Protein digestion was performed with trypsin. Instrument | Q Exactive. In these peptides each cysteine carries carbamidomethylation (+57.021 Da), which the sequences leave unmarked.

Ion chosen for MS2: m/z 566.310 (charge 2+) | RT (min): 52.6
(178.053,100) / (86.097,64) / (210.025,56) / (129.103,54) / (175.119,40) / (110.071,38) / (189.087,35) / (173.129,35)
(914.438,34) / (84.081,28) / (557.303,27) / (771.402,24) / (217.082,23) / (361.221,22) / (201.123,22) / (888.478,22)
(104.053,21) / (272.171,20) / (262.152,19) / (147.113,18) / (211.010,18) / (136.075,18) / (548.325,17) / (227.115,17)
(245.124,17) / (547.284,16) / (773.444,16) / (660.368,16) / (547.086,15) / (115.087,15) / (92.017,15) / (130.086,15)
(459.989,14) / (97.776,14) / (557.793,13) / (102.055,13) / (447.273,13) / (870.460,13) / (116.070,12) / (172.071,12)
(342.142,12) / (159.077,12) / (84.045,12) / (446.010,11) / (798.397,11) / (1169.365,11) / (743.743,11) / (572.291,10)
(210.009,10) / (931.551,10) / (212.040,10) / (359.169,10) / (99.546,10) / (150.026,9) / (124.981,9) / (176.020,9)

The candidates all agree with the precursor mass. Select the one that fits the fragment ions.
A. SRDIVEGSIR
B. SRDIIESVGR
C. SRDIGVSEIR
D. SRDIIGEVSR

Final answer: D, SRDIIGEVSR. Compare the matched b and y ions: 5 for A, 6 for B, 5 for C and 10 for D.

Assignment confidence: firm, 99%
Fragment ions: y1 = 175.119, y2 = 262.152, y3 = 361.221, y5 = 547.284, y6 = 660.368, y7 = 773.444, y8 = 888.478, b3 = 359.169, b7 = 771.402, b8 = 870.460, y2-NH3 = 245.124, b2-NH3 = 227.115, b3-NH3 = 342.142, prec-H2O++ = 557.303, prec-NH3++ = 557.793, imm(E-H2O) = 84.045, imm(L/I) = 86.097, imm(E) = 102.055